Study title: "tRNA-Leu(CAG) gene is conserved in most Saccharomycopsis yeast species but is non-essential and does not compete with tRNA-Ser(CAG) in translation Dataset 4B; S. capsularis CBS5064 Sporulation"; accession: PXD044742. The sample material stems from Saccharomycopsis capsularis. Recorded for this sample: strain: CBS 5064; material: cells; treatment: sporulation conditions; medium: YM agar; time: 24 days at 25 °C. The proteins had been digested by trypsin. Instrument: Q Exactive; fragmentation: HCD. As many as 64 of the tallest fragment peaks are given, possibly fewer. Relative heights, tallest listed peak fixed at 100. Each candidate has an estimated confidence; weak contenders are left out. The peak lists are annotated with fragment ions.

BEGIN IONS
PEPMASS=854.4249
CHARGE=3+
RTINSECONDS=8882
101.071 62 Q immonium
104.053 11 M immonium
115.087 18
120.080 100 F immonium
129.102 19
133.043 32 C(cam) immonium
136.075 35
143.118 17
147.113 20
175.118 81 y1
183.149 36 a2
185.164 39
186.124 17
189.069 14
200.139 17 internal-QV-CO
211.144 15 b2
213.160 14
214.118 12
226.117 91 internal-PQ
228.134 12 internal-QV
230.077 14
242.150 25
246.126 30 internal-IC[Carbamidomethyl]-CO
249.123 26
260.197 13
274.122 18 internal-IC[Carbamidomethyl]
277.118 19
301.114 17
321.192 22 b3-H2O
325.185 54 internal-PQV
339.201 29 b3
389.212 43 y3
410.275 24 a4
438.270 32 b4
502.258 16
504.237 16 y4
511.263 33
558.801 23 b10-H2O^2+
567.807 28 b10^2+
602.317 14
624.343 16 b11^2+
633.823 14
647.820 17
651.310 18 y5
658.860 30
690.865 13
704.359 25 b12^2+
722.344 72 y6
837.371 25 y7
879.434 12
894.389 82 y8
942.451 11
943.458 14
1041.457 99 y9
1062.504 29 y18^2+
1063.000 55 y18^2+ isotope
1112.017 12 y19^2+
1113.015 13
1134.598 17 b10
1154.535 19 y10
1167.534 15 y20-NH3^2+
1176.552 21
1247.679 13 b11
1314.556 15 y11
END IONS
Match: LPQVPRPNMTIC[Carbamidomethyl]IFGDAFDVDR
Confidence: 99%
Runners-up: -
Mods: carbamidomethylation on C12
Molecular formula: C113H177N31O33S2
Theoretical neutral mass: 2560.2566 Da
Error: -1.5 ppm
Protein match: Ribosomal protein (DASC09_042810, A0AAV5QQF4)
Precursor neutral mass: 2560.253 Da